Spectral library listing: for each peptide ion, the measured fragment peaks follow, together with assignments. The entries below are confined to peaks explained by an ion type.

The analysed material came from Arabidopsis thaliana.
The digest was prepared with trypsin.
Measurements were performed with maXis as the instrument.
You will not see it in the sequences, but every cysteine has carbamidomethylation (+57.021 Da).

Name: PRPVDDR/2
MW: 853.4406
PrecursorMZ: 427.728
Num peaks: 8
237.135 190 b(2)-NH3
254.160 246 b(2)
290.145 999 y(2)
422.284 173 a(4)
450.278 293 b(4)
548.283 250 b(5)-NH3
565.308 507 b(5)
601.291 691 y(5)
Probability: 90%

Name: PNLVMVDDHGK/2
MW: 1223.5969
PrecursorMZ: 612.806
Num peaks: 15
212.102 559 b(2)
325.187 835 b(3)
341.194 698 y(3)
396.258 126 a(4)
407.231 210 b(4)-NH3
424.256 218 b(4)
456.219 371 y(4)
553.237 135 y(5)-H2O
571.246 397 y(5)
670.311 394 y(6)
783.341 196 y(7)-H2O
801.360 999 y(7)
900.428 475 y(8)
1013.507 187 y(9)
1127.552 214 y(10)
Probability: 99%